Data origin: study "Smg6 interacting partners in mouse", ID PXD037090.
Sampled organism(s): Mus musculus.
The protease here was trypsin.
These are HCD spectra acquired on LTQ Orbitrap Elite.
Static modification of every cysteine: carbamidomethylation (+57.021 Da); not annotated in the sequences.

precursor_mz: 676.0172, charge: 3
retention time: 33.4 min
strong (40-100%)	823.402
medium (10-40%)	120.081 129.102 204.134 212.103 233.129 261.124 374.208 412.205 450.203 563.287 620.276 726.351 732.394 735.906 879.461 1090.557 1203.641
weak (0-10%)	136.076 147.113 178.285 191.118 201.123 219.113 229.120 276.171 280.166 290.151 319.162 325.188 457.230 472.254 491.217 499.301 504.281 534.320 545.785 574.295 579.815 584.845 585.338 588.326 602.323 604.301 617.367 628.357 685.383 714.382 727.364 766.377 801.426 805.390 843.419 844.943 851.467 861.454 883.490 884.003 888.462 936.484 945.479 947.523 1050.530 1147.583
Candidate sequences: {"FKLDLDFPNLPYLMDGK": "99%"}
Modifications: none | Formula: C96H144N20O26S | Monoisotopic mass: 2025.0281 Da | Explained intensity: 81% | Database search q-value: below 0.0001 | Protein match: Glutathione S-transferase Mu 5 (Gstm5, P48774) | Taxon: Mus musculus | Stretches of unproven order: F1-K2, L3-D4
Assignments: 120.081 = imm(F) | 129.102 = y1-H2O | 136.076 = imm(Y) | 147.113 = y1 | 201.123 = int(LD-CO) | 204.134 = y2 | 212.103 = int(PN) | 229.120 = int(LD) | 233.129 = int(PY-CO) | 261.124 = int(PY) | 276.171 = b2 | 319.162 = y3 | 325.188 = int(PNL) | 374.208 = int(LPY) | 412.205 = y7²⁺ | 450.203 = y4 | 457.230 = int(LDLD) | 472.254 = int(FPNL) | 491.217 = int(DLDF) | 504.281 = b4 | 545.785 = b9²⁺ | 563.287 = y5 | 574.295 = y10²⁺ | 602.323 = b10²⁺ | 617.367 = b5 | 620.276 = int(PYLMD) | 714.382 = b6-H2O | 726.351 = y6 | 732.394 = b6 | 805.390 = y7-H2O | 823.402 = y7 | 851.467 = a7 | 861.454 = b7-H2O | 879.461 = b7 | 936.484 = y8 | 1050.530 = y9 | 1090.557 = b9 | 1147.583 = y10 | 1203.641 = b10